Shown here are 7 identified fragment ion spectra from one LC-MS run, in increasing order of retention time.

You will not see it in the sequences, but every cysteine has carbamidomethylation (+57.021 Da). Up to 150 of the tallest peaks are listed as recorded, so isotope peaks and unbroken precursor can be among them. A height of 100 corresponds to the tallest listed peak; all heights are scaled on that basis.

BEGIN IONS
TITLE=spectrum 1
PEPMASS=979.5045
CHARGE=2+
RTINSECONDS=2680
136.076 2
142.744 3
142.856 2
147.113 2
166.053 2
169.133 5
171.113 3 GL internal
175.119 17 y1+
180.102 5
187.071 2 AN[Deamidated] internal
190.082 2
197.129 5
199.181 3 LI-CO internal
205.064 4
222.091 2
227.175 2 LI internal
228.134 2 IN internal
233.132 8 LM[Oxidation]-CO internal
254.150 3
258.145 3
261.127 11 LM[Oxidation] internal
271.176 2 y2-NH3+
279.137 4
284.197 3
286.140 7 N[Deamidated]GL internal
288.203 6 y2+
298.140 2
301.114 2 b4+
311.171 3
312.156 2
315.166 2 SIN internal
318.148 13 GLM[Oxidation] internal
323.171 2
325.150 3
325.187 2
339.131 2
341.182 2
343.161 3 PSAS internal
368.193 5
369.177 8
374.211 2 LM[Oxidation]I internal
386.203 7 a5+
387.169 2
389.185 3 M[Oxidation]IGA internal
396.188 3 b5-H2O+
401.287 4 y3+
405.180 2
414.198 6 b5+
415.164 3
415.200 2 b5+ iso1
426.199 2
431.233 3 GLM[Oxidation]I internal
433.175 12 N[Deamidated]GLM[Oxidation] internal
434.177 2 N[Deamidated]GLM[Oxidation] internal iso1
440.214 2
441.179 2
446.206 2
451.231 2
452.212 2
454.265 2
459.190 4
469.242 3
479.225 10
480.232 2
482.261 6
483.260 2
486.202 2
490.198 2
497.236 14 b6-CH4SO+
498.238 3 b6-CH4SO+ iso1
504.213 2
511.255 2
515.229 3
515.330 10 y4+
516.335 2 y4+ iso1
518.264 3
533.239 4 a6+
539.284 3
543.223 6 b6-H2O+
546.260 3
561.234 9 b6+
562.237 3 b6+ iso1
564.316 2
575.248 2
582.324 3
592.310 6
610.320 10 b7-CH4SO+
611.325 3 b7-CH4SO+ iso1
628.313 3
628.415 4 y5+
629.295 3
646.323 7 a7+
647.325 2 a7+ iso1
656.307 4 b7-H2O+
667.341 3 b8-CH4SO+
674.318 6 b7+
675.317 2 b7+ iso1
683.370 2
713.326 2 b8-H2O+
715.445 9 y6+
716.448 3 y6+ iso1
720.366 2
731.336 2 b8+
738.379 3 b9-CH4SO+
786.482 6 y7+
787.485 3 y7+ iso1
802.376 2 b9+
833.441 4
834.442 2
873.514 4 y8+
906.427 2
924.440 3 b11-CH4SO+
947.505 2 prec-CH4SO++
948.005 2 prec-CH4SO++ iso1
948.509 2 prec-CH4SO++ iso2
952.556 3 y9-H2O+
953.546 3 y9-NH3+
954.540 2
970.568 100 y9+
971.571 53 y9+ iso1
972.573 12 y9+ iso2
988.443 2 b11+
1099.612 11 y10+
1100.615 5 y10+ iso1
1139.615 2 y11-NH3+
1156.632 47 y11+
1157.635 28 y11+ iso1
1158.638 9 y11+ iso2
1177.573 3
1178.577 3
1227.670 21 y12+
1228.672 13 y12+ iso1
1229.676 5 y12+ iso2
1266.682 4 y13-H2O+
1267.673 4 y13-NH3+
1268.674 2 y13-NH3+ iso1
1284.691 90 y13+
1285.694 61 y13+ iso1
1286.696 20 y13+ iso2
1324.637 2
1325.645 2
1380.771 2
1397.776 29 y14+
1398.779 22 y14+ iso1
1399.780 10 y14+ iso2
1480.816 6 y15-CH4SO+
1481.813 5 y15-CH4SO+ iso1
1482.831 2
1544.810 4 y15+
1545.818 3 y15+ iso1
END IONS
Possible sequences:
- GAN[Deamidated]GLM[Oxidation]IGAGEPSASINLIR [95%]

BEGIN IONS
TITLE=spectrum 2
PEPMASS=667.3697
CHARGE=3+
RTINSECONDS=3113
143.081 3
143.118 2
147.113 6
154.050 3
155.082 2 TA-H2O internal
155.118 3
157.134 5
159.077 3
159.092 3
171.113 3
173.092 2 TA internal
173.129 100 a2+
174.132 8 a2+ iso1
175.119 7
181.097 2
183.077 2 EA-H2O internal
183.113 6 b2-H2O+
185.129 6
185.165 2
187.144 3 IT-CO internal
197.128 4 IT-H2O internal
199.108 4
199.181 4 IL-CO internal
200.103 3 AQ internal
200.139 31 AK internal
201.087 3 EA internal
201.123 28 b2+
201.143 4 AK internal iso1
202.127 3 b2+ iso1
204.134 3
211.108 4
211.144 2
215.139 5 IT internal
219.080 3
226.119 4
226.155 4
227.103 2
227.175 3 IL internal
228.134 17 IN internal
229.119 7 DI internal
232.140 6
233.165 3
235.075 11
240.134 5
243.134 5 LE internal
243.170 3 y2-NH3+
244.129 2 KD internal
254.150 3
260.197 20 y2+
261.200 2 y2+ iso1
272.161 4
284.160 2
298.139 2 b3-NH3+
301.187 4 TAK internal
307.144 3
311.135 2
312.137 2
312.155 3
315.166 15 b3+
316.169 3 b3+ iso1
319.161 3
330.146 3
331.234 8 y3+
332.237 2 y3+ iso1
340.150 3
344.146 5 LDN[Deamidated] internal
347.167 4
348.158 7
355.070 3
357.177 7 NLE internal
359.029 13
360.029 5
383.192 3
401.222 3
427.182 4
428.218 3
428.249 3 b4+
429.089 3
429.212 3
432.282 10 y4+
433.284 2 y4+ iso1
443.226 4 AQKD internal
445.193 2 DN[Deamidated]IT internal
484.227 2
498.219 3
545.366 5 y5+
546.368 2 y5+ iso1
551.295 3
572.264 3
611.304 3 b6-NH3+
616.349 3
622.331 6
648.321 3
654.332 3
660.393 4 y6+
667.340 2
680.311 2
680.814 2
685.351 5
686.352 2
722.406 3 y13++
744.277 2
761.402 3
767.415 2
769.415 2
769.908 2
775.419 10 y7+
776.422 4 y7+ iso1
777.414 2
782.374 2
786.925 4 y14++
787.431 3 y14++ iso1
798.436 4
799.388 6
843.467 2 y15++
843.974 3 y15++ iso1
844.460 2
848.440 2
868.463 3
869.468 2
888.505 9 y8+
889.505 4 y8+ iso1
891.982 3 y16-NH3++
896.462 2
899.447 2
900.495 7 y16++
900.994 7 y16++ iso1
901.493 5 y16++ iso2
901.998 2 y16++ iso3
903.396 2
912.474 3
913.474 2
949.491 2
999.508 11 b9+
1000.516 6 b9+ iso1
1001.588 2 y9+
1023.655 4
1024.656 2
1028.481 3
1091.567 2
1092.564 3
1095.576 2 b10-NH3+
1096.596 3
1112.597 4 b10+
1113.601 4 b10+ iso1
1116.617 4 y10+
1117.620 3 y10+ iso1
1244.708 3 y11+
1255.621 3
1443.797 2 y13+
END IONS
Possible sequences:
- SINLEAQKDILDN[Deamidated]ITAKL [99%]

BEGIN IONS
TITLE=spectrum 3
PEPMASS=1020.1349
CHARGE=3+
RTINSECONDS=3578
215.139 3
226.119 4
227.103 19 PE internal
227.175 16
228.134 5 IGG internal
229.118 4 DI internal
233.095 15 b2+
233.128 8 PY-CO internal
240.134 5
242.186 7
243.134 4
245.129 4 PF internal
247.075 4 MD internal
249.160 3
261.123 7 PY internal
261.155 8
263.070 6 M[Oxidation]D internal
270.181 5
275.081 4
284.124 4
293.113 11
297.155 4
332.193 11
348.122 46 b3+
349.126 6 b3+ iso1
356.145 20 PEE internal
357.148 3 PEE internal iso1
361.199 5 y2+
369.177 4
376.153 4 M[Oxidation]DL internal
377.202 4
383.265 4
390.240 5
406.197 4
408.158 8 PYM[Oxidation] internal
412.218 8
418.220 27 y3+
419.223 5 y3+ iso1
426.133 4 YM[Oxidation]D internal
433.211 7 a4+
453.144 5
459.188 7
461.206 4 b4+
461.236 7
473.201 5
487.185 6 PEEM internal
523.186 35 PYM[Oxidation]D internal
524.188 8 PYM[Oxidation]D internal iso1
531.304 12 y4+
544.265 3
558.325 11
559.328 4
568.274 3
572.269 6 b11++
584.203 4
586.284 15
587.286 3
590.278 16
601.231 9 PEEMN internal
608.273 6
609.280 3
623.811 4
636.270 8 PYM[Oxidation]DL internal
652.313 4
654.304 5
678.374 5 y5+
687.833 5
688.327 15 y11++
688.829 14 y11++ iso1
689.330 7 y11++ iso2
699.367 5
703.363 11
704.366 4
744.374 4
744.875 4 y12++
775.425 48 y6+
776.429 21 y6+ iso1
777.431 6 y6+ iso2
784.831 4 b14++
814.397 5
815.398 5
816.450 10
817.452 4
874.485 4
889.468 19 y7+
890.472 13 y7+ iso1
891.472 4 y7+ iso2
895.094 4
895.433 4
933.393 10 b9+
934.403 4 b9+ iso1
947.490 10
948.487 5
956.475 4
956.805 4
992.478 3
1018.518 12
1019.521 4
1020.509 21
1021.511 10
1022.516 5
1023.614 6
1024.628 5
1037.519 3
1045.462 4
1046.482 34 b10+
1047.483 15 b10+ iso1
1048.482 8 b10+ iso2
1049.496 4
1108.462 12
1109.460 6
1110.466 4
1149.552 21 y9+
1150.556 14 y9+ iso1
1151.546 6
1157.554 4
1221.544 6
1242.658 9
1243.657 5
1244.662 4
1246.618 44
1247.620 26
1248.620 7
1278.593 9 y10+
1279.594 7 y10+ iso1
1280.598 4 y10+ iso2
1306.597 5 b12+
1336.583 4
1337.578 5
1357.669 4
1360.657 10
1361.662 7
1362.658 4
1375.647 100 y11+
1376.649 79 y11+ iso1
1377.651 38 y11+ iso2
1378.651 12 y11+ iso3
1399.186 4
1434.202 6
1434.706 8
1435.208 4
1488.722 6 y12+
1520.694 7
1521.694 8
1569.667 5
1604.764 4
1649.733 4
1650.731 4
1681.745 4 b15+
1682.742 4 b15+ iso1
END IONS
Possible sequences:
- TMDIGGDKDLPYM[Oxidation]DLPEEMNPFLGWR with an M+2 precursor [99%]

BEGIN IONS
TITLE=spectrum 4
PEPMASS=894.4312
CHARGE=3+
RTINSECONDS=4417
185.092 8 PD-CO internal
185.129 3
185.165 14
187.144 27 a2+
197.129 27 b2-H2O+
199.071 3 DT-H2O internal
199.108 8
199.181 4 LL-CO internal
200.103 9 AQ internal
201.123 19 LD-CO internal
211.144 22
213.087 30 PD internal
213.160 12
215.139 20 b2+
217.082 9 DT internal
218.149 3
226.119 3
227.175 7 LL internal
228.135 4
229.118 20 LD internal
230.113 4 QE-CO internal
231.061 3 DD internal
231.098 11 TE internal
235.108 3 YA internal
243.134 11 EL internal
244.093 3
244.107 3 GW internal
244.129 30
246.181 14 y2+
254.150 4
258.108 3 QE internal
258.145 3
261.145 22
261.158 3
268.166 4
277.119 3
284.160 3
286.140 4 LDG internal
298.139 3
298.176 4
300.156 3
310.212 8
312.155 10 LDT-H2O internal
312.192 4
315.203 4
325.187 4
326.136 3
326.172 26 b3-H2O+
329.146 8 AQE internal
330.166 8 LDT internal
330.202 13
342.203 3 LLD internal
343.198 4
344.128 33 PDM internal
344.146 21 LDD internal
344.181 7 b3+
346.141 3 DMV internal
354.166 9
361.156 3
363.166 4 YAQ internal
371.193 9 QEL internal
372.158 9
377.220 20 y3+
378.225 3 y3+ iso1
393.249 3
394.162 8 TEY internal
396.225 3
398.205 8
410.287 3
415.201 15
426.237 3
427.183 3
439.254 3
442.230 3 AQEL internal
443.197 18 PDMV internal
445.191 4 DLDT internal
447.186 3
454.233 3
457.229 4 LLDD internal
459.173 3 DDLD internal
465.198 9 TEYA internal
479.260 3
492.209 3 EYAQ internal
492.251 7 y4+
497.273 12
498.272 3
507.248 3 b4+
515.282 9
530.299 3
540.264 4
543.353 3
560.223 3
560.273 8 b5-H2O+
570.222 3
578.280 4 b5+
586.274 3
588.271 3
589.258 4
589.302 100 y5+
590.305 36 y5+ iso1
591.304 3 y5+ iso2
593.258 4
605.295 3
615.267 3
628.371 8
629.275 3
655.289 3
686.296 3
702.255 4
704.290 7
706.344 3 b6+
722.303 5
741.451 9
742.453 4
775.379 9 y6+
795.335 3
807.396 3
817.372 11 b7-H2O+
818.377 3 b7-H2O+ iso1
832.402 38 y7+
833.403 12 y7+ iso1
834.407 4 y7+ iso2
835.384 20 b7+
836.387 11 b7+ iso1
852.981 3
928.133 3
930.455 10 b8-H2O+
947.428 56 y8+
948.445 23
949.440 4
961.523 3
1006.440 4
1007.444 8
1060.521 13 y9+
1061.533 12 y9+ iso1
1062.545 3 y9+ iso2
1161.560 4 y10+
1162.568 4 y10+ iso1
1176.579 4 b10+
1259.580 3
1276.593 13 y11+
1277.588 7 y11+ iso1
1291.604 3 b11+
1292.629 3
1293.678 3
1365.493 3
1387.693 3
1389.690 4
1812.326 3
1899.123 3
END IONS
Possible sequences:
- ITEYAQELLDDLDTLDGWPDMVK with an M+1 precursor [99%]

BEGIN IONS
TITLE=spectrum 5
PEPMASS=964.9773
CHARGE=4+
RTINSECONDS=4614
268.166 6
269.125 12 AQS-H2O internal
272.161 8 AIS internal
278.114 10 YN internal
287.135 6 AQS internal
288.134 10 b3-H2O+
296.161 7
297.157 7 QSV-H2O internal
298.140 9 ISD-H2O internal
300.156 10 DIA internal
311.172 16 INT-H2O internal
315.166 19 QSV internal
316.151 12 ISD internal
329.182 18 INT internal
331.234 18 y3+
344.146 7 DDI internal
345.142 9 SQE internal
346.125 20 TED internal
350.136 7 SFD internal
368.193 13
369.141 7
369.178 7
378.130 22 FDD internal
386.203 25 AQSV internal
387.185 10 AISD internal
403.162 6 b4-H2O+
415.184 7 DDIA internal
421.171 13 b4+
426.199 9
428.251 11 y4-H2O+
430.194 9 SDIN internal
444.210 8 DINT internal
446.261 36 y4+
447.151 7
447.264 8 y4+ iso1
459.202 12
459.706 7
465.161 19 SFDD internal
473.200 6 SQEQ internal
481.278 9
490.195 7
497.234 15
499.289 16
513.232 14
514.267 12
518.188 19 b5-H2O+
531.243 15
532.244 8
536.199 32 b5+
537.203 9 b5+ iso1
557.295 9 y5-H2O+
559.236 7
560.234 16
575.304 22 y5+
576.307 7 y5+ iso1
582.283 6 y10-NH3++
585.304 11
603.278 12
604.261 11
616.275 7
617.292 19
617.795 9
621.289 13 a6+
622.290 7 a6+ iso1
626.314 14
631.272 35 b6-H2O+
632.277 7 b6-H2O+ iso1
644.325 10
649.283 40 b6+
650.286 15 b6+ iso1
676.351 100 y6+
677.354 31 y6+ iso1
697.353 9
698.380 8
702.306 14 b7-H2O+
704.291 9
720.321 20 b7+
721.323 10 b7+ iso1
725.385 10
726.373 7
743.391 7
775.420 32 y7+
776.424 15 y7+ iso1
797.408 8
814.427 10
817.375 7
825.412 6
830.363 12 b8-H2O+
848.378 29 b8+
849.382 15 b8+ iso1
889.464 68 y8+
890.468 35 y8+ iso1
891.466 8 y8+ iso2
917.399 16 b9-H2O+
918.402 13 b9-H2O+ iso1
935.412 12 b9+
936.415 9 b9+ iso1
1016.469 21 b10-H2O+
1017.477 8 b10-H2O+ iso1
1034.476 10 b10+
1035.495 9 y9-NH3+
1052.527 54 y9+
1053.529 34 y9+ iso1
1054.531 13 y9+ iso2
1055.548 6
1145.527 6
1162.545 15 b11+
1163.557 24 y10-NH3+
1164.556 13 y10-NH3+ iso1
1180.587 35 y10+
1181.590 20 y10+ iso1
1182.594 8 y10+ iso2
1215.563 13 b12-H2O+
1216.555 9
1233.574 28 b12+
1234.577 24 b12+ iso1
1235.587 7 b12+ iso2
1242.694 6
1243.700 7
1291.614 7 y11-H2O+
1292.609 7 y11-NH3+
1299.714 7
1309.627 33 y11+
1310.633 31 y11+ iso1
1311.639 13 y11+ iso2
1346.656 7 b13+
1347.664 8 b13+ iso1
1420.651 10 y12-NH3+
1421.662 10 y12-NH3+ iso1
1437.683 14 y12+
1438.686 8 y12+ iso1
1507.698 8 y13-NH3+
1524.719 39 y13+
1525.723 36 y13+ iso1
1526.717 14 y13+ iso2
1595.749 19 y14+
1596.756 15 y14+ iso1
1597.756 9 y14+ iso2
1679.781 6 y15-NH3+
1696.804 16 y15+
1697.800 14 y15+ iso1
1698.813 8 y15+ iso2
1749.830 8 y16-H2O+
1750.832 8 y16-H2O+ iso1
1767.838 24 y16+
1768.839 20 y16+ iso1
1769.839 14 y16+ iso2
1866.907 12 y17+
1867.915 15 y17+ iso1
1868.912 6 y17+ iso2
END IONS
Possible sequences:
- ASFDDIAQSVQAISDINTLVATASQEQYNVTEDIAK with an M+1 precursor [95%]

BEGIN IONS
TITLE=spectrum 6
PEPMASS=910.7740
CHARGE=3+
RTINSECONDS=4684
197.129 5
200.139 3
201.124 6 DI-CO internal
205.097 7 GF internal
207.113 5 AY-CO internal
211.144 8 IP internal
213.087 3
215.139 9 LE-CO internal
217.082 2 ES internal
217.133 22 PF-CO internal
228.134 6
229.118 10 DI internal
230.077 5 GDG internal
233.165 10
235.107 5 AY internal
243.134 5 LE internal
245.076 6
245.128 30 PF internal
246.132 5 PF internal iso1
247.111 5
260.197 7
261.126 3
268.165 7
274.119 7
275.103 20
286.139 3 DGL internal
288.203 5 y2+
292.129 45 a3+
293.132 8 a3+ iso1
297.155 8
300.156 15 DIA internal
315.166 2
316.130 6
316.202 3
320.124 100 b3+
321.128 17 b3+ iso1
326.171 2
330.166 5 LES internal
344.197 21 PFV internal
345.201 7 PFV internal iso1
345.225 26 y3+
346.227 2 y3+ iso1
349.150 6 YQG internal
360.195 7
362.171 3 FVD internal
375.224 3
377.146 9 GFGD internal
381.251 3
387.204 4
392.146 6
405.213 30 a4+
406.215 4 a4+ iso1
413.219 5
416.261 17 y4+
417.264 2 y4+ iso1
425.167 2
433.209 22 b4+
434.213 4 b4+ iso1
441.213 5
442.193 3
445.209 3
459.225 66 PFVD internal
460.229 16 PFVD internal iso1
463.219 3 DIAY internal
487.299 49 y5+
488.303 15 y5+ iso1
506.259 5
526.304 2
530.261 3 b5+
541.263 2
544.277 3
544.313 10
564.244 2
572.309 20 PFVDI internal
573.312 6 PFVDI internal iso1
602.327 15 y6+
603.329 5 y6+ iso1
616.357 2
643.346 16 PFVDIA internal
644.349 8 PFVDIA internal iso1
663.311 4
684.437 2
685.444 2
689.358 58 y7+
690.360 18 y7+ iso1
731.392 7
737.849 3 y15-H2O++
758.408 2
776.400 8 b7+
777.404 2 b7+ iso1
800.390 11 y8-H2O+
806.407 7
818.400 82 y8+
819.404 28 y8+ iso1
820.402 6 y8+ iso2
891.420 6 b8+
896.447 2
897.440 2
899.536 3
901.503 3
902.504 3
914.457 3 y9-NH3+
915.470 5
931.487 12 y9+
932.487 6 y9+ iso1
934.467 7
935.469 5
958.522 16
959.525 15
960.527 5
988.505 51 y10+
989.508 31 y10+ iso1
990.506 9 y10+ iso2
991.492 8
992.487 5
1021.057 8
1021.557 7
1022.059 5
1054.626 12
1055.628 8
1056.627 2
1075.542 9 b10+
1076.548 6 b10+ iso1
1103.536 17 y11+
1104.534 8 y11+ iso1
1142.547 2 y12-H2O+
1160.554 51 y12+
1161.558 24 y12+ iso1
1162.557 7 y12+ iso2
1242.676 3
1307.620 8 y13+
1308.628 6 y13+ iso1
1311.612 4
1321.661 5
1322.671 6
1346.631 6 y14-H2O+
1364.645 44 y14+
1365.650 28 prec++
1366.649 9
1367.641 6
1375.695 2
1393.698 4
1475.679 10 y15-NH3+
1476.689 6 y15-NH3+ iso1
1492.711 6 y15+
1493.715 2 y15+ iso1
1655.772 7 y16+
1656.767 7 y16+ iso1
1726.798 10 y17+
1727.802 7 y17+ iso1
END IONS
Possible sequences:
- N[Deamidated]GFIPFVDIAYQGFGDGLESDAAGLR [90%]

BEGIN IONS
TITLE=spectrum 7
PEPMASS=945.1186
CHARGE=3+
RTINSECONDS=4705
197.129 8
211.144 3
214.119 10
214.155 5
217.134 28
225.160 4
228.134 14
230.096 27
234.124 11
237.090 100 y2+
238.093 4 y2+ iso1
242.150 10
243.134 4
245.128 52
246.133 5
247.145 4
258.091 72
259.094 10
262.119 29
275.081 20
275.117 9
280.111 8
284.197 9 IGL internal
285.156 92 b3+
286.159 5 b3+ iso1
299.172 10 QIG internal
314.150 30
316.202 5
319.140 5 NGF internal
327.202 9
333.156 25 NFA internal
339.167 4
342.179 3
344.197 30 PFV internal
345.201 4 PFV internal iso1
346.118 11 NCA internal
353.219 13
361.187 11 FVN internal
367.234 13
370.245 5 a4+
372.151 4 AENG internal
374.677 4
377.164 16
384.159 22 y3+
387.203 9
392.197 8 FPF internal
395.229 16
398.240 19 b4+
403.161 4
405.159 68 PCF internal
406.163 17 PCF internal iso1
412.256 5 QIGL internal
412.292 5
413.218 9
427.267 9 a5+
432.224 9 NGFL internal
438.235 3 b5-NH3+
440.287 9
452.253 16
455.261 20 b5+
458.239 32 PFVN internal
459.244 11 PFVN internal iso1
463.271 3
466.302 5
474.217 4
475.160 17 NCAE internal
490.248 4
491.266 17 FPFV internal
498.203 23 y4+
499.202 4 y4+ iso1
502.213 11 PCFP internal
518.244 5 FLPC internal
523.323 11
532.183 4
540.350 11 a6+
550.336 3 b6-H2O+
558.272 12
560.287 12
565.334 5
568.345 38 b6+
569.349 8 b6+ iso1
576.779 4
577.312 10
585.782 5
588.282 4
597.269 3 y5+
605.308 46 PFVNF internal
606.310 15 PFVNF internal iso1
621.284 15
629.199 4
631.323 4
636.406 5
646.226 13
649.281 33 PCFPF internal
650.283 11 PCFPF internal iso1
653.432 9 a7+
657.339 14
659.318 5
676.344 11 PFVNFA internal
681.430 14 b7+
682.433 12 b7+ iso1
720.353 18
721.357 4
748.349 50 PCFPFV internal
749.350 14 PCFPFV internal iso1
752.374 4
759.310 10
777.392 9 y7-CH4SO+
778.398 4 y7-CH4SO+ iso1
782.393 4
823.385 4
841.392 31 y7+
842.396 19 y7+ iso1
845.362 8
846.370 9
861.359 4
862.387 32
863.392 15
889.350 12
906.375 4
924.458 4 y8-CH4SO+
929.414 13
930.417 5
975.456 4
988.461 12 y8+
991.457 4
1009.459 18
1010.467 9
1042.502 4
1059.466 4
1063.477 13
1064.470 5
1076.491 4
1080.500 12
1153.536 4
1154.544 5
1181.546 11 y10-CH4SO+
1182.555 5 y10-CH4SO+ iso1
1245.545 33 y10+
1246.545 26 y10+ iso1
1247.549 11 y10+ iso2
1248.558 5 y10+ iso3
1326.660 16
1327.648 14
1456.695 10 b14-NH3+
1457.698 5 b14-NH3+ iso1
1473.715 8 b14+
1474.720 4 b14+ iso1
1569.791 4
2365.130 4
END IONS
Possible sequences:
- GVQIGLINCAENGFLPCFPFVNFAM[Oxidation] with an M+2 precursor [98%]

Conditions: Sampled organism(s): Aliivibrio salmonicida LFI1238. Digestion enzyme: trypsin. Measured on Q Exactive (HCD).